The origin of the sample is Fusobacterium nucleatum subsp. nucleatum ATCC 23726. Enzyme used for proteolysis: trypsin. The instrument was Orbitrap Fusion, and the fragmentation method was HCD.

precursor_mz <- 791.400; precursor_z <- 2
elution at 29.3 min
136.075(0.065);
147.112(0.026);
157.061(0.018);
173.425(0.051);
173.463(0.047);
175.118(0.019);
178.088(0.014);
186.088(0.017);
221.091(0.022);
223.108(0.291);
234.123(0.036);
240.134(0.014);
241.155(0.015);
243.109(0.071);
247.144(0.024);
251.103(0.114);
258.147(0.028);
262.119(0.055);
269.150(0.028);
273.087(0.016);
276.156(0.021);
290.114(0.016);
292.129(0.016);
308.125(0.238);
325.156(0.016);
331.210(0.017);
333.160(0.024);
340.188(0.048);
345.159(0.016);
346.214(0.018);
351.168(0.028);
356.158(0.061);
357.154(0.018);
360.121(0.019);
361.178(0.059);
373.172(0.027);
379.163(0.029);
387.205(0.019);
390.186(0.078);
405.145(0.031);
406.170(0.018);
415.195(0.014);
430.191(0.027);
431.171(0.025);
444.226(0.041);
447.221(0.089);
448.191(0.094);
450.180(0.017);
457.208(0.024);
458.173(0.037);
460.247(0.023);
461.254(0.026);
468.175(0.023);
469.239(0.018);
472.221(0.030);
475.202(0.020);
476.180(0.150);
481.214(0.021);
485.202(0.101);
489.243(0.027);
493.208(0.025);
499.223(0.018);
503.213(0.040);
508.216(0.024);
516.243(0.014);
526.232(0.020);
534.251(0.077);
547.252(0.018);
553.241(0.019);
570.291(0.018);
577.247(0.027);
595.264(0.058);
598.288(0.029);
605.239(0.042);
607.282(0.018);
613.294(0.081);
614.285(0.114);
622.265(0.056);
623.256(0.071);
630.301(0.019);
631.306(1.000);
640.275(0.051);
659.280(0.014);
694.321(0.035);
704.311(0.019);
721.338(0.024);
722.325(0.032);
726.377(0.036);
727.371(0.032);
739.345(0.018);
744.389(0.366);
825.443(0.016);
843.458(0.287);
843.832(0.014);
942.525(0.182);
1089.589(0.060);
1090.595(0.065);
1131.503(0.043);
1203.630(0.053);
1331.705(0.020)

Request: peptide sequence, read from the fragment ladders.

Neutral precursor mass: 1580.785 Da, from m/z 791.400 at charge 2+.

The y ladder begins at 19.018 (water plus a proton) and is read from the C-terminus:
y1 147.112: +128.094 = K
y2 276.156: +129.044 = E
y4 447.221: +171.065 = possibly G + N (order not shown)
y5 534.251: +87.030 = S
y6 631.306: +97.055 = P
y7 744.389: +113.083 = L/I
y8 843.458: +99.069 = V
y9 942.525: +99.067 = V
y10 1089.589: +147.064 = F
y11 1203.630: +114.041 = N
y(n) 1331.705: +128.075 = possibly K, or Q, or A + G (order not shown)
Subtracting the last y ion from MH+: 250.09 = possibly S + Y (order not shown)

b ladder (N-terminus first), start = proton (1.007):
b2 251.103: +250.096 = possibly S + Y (order not shown)
b3 308.125: +57.022 = G
b4 379.163: +71.038 = A
b5 493.208: +114.045 = N
b6 640.275: +147.067 = F
b7 739.345: +99.070 = V

So far the sequence reads [250.096]GANFVVLPS[171.065]EK, with masses in place of the unread parts. Read L as L or I.

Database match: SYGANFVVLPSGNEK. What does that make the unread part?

SY accounts for the 250.096 gap (calc. 250.095).
GN accounts for the 171.065 gap (calc. 171.064).
Whole peptide: calculated 1580.783 Da, measured 1580.785.

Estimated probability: 99%
Peak labels: imm. Y at 136.075; y1+ at 147.112; int(AN) at 186.088; int(YG) at 221.091; a2+ at 223.108; int(NF-CO) at 234.123; int(GAN) at 243.109; int(FV) at 247.144; b2+ at 251.103; y2-H2O+ at 258.147; int(NF) at 262.119; y2+ at 276.156; b3-H2O+ at 290.114; int(YGA) at 292.129; b3+ at 308.125; int(FVV) at 346.214; a4+ at 351.168; int(PSGN) at 356.158; y3-NH3+ at 373.172; b4+ at 379.163; int(YGAN) at 406.170; y4-NH3+ at 430.191; y4+ at 447.221; b5-H2O+ at 475.202; b5-NH3+ at 476.180; int(PSGNE) at 485.202; b5+ at 493.208; y5-H2O+ at 516.243; y5+ at 534.251; y6-H2O+ at 613.294; y6-NH3+ at 614.285; b6-H2O+ at 622.265; b6-NH3+ at 623.256; y6+ at 631.306; b6+ at 640.275; b7-H2O+ at 721.338; b7-NH3+ at 722.325; y7-H2O+ at 726.377; y7-NH3+ at 727.371; b7+ at 739.345; y7+ at 744.389; y8-H2O+ at 825.443; y8+ at 843.458; y9+ at 942.525; y10+ at 1089.589; y10+ M+1 at 1090.595; y11+ at 1203.630; y13+ at 1331.705